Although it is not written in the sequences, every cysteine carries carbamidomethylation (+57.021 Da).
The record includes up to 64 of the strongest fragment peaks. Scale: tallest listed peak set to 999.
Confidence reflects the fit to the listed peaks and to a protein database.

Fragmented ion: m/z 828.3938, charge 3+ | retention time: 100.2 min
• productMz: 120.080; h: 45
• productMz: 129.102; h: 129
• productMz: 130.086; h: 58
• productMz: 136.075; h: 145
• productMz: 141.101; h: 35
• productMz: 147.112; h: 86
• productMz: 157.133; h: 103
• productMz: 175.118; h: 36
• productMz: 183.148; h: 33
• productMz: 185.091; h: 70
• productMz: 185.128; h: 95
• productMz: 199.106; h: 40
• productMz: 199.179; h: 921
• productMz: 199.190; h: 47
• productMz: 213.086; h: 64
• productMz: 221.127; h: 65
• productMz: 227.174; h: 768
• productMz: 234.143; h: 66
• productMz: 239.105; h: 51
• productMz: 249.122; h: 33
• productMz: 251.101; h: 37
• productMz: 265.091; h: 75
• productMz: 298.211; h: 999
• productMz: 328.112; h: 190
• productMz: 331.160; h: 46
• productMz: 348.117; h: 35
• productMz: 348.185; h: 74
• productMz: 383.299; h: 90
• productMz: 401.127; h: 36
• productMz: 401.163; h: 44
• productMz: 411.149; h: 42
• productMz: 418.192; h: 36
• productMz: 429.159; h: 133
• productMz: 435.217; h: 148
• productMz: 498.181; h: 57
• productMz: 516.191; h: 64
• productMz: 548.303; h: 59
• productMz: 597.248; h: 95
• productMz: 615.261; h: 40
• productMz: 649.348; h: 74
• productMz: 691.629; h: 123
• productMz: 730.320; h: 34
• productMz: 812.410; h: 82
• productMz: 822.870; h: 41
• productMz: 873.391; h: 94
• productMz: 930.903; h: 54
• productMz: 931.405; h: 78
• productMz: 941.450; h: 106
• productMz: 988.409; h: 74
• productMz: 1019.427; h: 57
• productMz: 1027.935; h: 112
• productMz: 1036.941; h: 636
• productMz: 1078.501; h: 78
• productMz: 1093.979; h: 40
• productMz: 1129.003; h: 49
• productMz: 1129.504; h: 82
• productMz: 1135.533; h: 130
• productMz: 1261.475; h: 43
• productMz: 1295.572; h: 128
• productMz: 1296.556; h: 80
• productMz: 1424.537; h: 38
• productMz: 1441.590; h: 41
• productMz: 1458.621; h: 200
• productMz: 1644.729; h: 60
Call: IIALPDDTSVYCGHEYTLSNSK
Probability correct: 0.99
Mass error: -3.6 ppm
Interpreted peaks: 147.112: y1+, 234.143: y2+, 348.185: y3+, 435.217: y4+, 548.303: y5+, 649.348: y6+, 812.410: y7+, 941.450: y8+, 1078.501: y9+, 1135.533: y10+, 1295.572: y11+, 1458.621: y12+, 1644.729: y14+, 822.870: y14++, 873.391: y15++, 930.903: y16++, 988.409: y17++, 1036.941: y18++, 1129.003: y20++, 227.174: b2+, 298.211: b3+, 129.102: y1-H2O+, 130.086: y1-NH3+, 331.160: y3-NH3+, 418.192: y4-NH3+, 1441.590: y12-NH3+, 1027.935: y18-H2O++, 199.179: a2+, 157.133: IA-CO internal, 185.091: PD-CO internal, 185.128: IA internal, 213.086: PD internal, 328.112: PDD internal, 429.159: PDDT internal, 516.191: PDDTS internal, 615.261: PDDTSV internal, 136.075: immonium Y, 931.405: y16++ M+1, 1129.504: y20++ M+1

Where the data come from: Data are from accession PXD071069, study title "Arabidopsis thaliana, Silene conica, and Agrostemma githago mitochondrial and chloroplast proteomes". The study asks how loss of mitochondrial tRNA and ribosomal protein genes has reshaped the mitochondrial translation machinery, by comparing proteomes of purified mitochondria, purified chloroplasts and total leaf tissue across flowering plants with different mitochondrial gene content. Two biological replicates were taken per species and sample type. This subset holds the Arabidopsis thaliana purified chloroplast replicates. Protease used: trypsin. Fragmentation was carried out by HCD, with Q Exactive HF as the instrument.